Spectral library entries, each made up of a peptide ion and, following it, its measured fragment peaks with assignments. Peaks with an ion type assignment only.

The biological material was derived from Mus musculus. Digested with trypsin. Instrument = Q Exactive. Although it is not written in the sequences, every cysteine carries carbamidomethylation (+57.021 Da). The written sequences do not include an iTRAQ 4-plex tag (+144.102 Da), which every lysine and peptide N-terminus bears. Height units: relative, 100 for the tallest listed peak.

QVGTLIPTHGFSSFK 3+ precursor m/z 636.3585
110.071, 88 "imm. H"
120.081, 56 "imm. F"
145.109, 47 "tag ion"
273.168, 17 "b1+"
291.215, 100 "y1+"
438.284, 20 "y2+"
477.252, 15 "y7++"
512.296, 29 "b4-H2O+"
525.316, 20 "y3+"
530.307, 35 "b4+"
612.348, 25 "y4+"
625.381, 22 "b5-H2O+"
643.391, 45 "b5+"
756.475, 27 "b6+"
759.418, 16 "y5+"
816.439, 49 "y6+"
Confidence in the match: 0.99